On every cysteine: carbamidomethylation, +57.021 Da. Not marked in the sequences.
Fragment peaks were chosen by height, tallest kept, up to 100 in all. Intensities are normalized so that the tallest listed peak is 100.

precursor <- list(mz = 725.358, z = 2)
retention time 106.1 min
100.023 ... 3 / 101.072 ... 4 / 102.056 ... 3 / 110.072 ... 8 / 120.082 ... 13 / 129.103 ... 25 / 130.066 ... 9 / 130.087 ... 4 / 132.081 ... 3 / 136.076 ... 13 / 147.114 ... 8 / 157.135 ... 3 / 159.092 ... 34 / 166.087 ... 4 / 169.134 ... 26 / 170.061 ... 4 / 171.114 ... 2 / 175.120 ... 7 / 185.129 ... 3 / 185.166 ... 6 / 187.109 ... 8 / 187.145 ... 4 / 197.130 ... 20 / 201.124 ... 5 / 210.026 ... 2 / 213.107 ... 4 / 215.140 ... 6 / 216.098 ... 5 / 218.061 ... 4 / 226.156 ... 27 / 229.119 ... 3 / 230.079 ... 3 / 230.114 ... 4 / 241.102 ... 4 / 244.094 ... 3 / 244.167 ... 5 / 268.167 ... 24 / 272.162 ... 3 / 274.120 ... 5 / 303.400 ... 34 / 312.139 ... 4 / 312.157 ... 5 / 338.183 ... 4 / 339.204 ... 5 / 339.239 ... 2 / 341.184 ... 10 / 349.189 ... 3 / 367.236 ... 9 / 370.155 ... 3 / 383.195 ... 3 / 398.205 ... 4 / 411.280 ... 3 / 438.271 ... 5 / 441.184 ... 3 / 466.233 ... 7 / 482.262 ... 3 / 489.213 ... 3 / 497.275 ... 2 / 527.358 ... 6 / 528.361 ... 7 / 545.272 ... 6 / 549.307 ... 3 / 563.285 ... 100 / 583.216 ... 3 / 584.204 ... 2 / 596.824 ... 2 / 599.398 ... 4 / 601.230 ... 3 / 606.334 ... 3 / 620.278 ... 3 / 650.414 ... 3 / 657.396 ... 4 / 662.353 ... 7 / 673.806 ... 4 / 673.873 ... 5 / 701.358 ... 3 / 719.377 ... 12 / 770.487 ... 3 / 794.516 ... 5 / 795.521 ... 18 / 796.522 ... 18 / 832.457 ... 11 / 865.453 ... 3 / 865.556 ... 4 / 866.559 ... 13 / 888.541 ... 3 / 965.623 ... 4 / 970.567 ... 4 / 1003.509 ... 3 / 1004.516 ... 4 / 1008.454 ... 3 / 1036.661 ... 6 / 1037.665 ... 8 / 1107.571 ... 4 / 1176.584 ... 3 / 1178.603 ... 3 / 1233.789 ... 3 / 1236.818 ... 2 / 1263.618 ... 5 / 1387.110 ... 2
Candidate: WSNTELGVPKDGF
Match confidence: 99%
Mods: none
Elemental formula: C66H96N16O21
Calculated mass: 1448.6936 Da
Matched intensity: 33%
Backbone bonds with an ion: 9 of 12
From protein: GEO11417p1 (ND-AGGG, Q7PL91)
Position in protein: 82-94
Organism: Drosophila melanogaster
Precursor neutral mass: 1448.701 Da
Peak identities: immonium E (102.056), immonium F (120.082), immonium W (159.092), y1 (166.087), b2 (274.120), int. PKD (341.184), int. LGVP (367.236), b3-H2O (370.155), int. PKDG (398.205), y4 (466.233), b4 (489.213), y5-H2O (545.272), y5 (563.285), b5-NH3 (601.230), y6 (662.353), y7-H2O (701.358), y7 (719.377), y8 (832.457), y11 (1176.584), y12 (1263.618)

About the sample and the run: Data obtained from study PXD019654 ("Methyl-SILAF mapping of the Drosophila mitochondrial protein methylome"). The analysed material came from Drosophila melanogaster. Protease for the digest: trypsin. Peptide fragmentation: HCD.